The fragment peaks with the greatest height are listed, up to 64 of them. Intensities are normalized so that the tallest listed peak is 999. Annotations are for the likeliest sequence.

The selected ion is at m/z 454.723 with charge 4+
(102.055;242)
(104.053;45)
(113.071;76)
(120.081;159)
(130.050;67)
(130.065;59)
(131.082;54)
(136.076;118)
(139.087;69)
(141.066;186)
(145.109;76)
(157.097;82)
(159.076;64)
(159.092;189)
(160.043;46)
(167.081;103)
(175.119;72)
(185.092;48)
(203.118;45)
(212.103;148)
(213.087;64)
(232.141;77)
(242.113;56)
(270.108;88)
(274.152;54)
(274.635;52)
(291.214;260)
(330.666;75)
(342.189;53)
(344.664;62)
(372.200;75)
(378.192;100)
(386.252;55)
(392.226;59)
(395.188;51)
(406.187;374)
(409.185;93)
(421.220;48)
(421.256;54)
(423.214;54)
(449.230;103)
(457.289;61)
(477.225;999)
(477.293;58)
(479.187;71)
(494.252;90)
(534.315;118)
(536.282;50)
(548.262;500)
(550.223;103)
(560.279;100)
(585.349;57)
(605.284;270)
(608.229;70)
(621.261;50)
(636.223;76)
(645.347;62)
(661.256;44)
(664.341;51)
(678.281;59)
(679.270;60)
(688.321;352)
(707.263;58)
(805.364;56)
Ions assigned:
mz,ion
291.21,y1+ +K(itraq4)
477.29,y2+ +W
534.32,y3+ +G
274.15,b1+ +(itraq4)-E
560.28,b4+ +TQG
805.36,b6+ +MN
645.35,y4-NH3+
102.06,immonium E
104.05,immonium M
136.08,immonium Y
159.09,immonium W
145.11,whole tag
Peptide: (itraq4)-ETQGMNYWQGWK(itraq4) [0.90]
Mods: an iTRAQ 4-plex tag on the N-terminus and an iTRAQ 4-plex tag on K12
Molecular formula: C77[13C]6H118N20[15N]2O22S
Calculated monoisotopic mass: 1814.8654 Da
Bonds covered: 6 of 11
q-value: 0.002
Neutral mass: 1814.863 Da
Order not fixed by the main ion series: T2-G4, M5-N6, Y7-Q9

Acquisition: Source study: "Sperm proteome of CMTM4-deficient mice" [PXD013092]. The origin of the sample is Mus musculus. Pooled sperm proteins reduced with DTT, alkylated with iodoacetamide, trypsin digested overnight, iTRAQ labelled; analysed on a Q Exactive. Enzyme used for proteolysis: trypsin. MS used: Q Exactive.